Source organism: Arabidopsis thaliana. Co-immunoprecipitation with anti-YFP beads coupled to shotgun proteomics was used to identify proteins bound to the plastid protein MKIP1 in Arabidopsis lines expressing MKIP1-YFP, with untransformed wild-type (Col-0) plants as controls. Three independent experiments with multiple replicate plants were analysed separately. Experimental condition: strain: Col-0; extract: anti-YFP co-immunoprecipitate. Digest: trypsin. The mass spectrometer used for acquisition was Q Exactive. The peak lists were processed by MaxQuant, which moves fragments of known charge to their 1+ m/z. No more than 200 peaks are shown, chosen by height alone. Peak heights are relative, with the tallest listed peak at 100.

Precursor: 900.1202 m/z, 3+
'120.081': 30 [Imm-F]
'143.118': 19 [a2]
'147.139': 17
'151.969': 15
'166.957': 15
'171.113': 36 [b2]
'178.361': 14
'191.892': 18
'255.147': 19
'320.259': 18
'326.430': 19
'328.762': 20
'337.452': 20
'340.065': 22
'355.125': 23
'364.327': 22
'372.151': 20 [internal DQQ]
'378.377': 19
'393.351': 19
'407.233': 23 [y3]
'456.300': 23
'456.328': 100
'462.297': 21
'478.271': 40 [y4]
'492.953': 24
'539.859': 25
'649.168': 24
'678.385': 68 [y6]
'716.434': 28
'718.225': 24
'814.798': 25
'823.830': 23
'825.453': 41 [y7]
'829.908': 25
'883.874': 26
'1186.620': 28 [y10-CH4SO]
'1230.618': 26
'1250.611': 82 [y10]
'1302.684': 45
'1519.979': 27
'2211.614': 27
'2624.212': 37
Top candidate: GIVESFAIDQQLFFDYFTVAM[+15.9949]IK
How sure: 0.90
Share of listed intensity explained: 32%; Cleavages seen: 6 of 22; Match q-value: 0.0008